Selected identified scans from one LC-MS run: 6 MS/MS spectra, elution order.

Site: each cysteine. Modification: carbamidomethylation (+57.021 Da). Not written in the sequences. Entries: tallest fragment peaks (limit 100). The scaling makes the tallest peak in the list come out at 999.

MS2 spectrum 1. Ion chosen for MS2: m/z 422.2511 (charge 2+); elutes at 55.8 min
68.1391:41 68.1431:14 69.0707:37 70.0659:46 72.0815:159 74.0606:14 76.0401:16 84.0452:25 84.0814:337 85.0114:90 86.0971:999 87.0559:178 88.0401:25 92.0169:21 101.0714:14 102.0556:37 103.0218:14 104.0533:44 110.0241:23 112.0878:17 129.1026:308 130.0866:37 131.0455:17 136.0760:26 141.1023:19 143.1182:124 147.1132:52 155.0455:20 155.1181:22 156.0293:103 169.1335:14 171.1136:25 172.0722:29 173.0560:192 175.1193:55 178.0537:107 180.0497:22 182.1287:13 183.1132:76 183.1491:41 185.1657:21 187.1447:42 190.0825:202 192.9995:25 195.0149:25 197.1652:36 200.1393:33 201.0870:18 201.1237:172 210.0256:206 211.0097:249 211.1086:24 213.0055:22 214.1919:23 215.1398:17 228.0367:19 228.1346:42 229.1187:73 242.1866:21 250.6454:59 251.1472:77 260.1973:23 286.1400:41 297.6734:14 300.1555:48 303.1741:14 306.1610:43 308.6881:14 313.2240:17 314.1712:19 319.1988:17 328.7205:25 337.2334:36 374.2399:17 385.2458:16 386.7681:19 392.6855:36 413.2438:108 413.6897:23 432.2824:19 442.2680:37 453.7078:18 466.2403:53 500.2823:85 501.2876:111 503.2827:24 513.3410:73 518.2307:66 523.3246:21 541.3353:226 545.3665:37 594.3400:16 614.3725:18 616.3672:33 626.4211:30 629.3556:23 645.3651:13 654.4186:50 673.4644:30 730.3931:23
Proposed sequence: KIAEVING
Estimated confidence: firm
PTMs: none | Formula: C37H66N10O12 | Explained intensity: 45% | Bonds covered: 6 of 7 | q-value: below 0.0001
Peak identities:
72.0815 → imm V
76.0401 → y1
84.0452 → imm E-H2O
84.0814 → imm K-NH3
86.0971 → imm L/I
87.0559 → imm N
102.0556 → imm E
172.0722 → y2-H2O
173.0560 → y2-NH3
190.0825 → y2
214.1919 → a2
242.1866 → b2
286.1400 → y3-NH3
300.1555 → int(AEV)
313.2240 → b3
314.1712 → int(IAE)
319.1988 → b6-NH3++
413.2438 → precursor-H2O++
442.2680 → b4
513.3410 → a5
523.3246 → b5-H2O
541.3353 → b5
626.4211 → a6
654.4186 → b6

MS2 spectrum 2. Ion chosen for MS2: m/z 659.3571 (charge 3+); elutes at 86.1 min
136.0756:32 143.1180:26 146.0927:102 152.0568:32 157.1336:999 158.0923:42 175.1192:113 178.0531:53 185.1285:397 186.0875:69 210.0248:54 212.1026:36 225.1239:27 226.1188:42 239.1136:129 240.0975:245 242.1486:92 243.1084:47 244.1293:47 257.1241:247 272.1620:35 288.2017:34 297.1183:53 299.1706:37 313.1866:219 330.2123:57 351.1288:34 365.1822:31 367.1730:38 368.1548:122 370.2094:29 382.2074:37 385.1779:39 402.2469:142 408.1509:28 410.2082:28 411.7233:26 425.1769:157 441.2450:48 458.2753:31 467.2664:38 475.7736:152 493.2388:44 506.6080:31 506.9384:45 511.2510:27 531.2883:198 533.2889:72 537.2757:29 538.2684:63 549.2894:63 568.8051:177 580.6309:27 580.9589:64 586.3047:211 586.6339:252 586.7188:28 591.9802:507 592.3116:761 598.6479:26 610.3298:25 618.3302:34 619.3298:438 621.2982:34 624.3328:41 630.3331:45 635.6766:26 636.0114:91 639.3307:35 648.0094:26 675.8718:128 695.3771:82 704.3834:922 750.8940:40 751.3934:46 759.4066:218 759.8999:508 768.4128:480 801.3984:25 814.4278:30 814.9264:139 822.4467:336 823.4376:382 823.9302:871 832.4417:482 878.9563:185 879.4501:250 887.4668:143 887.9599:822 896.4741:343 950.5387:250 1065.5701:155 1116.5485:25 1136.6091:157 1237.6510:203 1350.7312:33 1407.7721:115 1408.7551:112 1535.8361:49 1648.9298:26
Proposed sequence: ALQQQGLTADKYKENLR
Estimated confidence: firm
PTMs: none | Formula: C85H142N26O28 | Explained intensity: 68% | Bonds covered: 15 of 16 | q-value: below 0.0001 | Protein's organism: Staphylococcus aureus
Peak identities:
136.0756 → imm Y
157.1336 → a2
158.0923 → y1-NH3
175.1192 → y1
185.1285 → b2
186.0875 → int(QG)
242.1486 → int(LQ)
244.1293 → int(DK)
257.1241 → int(QQ)
272.1620 → int(GLT)
288.2017 → y2
299.1706 → int(QGL)
313.1866 → b3
370.2094 → int(LQQ)
402.2469 → y3
411.7233 → y6++
441.2450 → b4
467.2664 → y7-NH3++
475.7736 → y7++
531.2883 → y4
533.2889 → y8++
568.8051 → y9++
610.3298 → y10-H2O++
619.3298 → y10++
635.6766 → y16+++
675.8718 → y11++
695.3771 → y12-H2O++
704.3834 → y12++
759.4066 → y13-H2O++
759.8999 → y13-NH3++
768.4128 → y13++
822.4467 → y6
823.4376 → b8-NH3
823.9302 → y14-NH3++
832.4417 → y14++
887.4668 → y15-H2O++
887.9599 → y15-NH3++
896.4741 → y15++
950.5387 → y7
1065.5701 → y8
1136.6091 → y9
1237.6510 → y10
1350.7312 → y11
1407.7721 → y12
1535.8361 → y13

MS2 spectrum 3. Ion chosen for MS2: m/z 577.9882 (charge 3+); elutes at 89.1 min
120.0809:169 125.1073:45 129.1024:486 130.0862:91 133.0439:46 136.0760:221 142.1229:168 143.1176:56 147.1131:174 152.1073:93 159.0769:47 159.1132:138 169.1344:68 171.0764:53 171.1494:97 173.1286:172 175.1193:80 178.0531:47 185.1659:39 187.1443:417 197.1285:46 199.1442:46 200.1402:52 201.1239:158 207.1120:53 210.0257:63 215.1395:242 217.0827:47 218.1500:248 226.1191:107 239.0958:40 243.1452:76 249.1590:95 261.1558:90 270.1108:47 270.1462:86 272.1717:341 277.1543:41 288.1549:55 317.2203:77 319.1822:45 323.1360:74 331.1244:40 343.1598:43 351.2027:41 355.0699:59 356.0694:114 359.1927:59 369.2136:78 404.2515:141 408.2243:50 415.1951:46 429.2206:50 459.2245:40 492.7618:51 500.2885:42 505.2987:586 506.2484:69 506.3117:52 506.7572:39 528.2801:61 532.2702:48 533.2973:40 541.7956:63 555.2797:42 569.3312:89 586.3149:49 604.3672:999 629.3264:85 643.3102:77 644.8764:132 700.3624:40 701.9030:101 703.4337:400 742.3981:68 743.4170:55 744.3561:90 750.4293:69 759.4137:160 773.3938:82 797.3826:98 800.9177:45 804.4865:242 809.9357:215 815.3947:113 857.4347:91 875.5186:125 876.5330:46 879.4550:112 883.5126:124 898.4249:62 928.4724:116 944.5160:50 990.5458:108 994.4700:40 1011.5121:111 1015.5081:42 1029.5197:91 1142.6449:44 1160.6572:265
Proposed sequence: LTDNKGLDATVVTSVAK
Estimated confidence: firm
PTMs: none | Formula: C74H130N20O27 | Explained intensity: 60% | Bonds covered: 16 of 16 | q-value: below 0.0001 | Protein's organism: Staphylococcus aureus
Peak identities:
129.1024 → y1-H2O
130.0862 → y1-NH3
147.1131 → y1
159.1132 → y3++
171.1494 → int(VV-CO)
187.1443 → a2
197.1285 → b2-H2O
199.1442 → int(VV)
200.1402 → y2-H2O
201.1239 → y2-NH3
215.1395 → b2
217.0827 → int(TD)
218.1500 → y2
243.1452 → int(NK)
270.1462 → int(VTS-H2O)
288.1549 → int(VTS)
317.2203 → y3
331.1244 → int(TDN)
359.1927 → int(TSVA)
404.2515 → y4
415.1951 → int(DNKG)
429.2206 → b8++
505.2987 → y5
506.7572 → b10-NH3++
555.2797 → b5-NH3
604.3672 → y6
629.3264 → b6
644.8764 → y13++
701.9030 → y14++
703.4337 → y7
759.4137 → y15++
804.4865 → y8
809.9357 → y16++
857.4347 → b8
875.5186 → y9
928.4724 → b9
990.5458 → y10
1011.5121 → b10-H2O
1029.5197 → b10
1142.6449 → y12-H2O
1160.6572 → y12

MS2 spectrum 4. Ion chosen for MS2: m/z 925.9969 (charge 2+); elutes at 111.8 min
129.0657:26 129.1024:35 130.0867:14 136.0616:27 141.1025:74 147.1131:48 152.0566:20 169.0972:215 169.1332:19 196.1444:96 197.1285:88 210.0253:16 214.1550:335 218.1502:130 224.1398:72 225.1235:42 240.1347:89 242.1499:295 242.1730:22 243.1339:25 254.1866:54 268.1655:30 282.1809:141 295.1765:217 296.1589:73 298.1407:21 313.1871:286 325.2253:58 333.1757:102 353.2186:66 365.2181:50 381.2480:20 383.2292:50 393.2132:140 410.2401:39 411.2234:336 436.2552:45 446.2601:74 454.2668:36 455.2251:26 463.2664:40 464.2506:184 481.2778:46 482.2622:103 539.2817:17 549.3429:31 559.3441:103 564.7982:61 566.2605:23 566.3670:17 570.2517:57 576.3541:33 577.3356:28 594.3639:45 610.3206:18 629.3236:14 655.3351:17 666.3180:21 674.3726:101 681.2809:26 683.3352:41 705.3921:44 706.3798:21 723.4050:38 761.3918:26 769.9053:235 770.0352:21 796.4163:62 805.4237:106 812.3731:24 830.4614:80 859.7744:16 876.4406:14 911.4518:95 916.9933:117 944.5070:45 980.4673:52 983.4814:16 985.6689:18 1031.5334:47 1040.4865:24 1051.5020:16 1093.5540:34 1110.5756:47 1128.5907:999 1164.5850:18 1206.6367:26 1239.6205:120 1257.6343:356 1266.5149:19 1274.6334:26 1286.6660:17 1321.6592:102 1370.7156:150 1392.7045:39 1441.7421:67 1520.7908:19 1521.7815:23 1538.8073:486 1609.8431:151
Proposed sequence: QIAPAIEPSNGVDIIDAK
Estimated confidence: firm
PTMs: none | Formula: C81H135N21O28 | Explained intensity: 82% | Bonds covered: 15 of 17 | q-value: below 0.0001 | Protein's organism: Staphylococcus aureus
Peak identities:
129.1024 → y1-H2O
130.0867 → y1-NH3
141.1025 → int(AP-CO)
147.1131 → y1
169.0972 → int(AP)
214.1550 → a2
218.1502 → y2
224.1398 → b2-H2O
225.1235 → b2-NH3
240.1347 → int(APA)
242.1499 → b2
243.1339 → int(IE)
282.1809 → int(IAP)
295.1765 → b3-H2O
296.1589 → b3-NH3
313.1871 → b3
333.1757 → y3
353.2186 → int(IAPA)
393.2132 → b4-NH3
410.2401 → b4
411.2234 → int(PAIE)
446.2601 → y4
455.2251 → int(PSNGV)
463.2664 → b5-H2O
464.2506 → b5-NH3
481.2778 → b5
559.3441 → y5
564.7982 → y11++
566.3670 → a6
570.2517 → int(PSNGVD)
576.3541 → b6-H2O
577.3356 → b6-NH3
594.3639 → b6
629.3236 → y12++
674.3726 → y6
705.3921 → b7-H2O
706.3798 → b7-NH3
723.4050 → b7
761.3918 → y15-NH3++
769.9053 → y15++
796.4163 → y16-H2O++
805.4237 → y16++
830.4614 → y8
916.9933 → precursor-H2O++
944.5070 → y9
1031.5334 → y10
1110.5756 → y11-H2O
1128.5907 → y11
1239.6205 → y12-H2O
1257.6343 → y12
1274.6334 → b13-H2O
1370.7156 → y13
1441.7421 → y14
1520.7908 → y15-H2O
1521.7815 → y15-NH3
1538.8073 → y15
1609.8431 → y16

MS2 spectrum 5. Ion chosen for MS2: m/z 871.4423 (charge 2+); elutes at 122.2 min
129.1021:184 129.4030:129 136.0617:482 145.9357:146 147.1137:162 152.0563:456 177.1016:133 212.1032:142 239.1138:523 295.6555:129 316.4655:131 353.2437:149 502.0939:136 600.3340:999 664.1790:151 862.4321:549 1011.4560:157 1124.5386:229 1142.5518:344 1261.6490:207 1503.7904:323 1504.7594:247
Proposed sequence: HTLEGFDQTLPNLEK
Estimated confidence: good
PTMs: none | Formula: C77H120N20O26 | Explained intensity: 63% | Bonds covered: 4 of 14 | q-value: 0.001 | Protein's organism: Staphylococcus aureus
Peak identities:
129.1021 → y1-H2O
147.1137 → y1
212.1032 → int(PN)
239.1138 → b2
600.3340 → y5
862.4321 → precursor-H2O++
1011.4560 → b9-H2O
1124.5386 → b10-H2O
1142.5518 → b10
1261.6490 → y11
1503.7904 → y13

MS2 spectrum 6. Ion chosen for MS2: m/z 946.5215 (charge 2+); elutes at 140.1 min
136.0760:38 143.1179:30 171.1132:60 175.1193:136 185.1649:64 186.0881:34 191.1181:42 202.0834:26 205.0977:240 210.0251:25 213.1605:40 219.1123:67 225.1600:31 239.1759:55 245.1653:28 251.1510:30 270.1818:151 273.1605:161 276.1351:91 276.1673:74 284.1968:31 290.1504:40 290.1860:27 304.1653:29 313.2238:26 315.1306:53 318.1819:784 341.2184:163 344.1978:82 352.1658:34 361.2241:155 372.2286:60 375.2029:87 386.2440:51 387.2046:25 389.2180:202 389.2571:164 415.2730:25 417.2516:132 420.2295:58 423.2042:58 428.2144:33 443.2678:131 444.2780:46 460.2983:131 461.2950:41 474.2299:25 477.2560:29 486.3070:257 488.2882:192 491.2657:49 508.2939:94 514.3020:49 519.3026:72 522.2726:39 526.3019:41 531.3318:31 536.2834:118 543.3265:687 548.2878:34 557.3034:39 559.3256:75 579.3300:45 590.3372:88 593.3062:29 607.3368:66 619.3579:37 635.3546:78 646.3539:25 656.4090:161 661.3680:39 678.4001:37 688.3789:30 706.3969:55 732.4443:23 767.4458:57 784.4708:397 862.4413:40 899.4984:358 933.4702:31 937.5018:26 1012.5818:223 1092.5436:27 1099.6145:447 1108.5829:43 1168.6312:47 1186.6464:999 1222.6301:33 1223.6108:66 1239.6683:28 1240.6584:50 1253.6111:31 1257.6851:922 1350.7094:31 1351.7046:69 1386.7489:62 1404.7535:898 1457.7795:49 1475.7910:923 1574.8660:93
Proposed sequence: FGLVAFASSLDQIGPLTR
Estimated confidence: firm
PTMs: none | Formula: C87H138N22O25 | Explained intensity: 77% | Bonds covered: 15 of 17 | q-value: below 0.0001
Peak identities:
143.1179 → int(GL-CO)
171.1132 → int(GL)
175.1193 → y1
185.1649 → int(LV-CO)
191.1181 → int(AF-CO)
205.0977 → b2
213.1605 → int(LV)
219.1123 → int(AF)
270.1818 → int(GLV)
276.1673 → y2
284.1968 → int(LVA)
290.1504 → int(AFA)
290.1860 → a3
318.1819 → b3
341.2184 → int(GLVA)
372.2286 → y3-NH3
389.2180 → int(VAFA)
389.2571 → a4
417.2516 → b4
486.3070 → y4
488.2882 → b5
526.3019 → y5-NH3
543.3265 → y5
635.3546 → b6
656.4090 → y6
678.4001 → a7
688.3789 → b7-H2O
706.3969 → b7
767.4458 → y7-NH3
784.4708 → y7
862.4413 → b9-H2O
899.4984 → y8
1012.5818 → y9
1099.6145 → y10
1168.6312 → y11-H2O
1186.6464 → y11
1239.6683 → y12-H2O
1240.6584 → y12-NH3
1257.6851 → y12
1386.7489 → y13-H2O
1404.7535 → y13
1457.7795 → y14-H2O
1475.7910 → y14
1574.8660 → y15

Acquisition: Source organism: Staphylococcus aureus. Conditions of this sample: material: cytoplasmic proteins; method: label-free nanoLC-MS/MS. Cleavage enzyme: trypsin.